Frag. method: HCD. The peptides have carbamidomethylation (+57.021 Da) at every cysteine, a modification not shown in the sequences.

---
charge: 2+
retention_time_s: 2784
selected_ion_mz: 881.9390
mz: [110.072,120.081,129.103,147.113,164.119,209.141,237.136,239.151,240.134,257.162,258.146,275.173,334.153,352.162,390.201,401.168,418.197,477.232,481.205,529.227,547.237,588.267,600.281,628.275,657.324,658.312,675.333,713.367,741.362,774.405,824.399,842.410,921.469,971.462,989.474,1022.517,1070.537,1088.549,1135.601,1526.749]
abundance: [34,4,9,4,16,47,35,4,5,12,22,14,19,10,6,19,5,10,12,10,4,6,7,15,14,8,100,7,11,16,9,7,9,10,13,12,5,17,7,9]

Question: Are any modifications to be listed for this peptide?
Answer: The answer is no.

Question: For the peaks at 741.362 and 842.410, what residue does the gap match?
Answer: The observed gap, 101.048, agrees with the residue mass of threonine (T), 101.048.

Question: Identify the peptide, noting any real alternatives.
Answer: {"HVDEFLTFVPTSDQK": 0.99}

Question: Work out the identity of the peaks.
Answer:
mz,ion
675.333,y6
209.141,a2
237.136,b2
110.072,immonium H
258.146,y2-NH3
334.153,b3-H2O
401.168,internal PTSD
1088.549,b9
774.405,y7
628.275,b5
657.324,y6-H2O
275.173,y2
989.474,b8
1022.517,y9
257.162,y2-H2O
481.205,b4
741.362,b6
529.227,internal PTSDQ
352.162,b3
971.462,b8-H2O
477.232,y4
824.399,b7-H2O
921.469,y8
1526.749,y13
129.103,y1-H2O
658.312,y6-NH3
842.410,b7
600.281,a5
1135.601,y10
713.367,a6
390.201,y3
1070.537,b9-H2O
147.113,y1
120.081,immonium F

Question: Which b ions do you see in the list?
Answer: b2, b3, b4, b5, b6, b7, b8 and b9.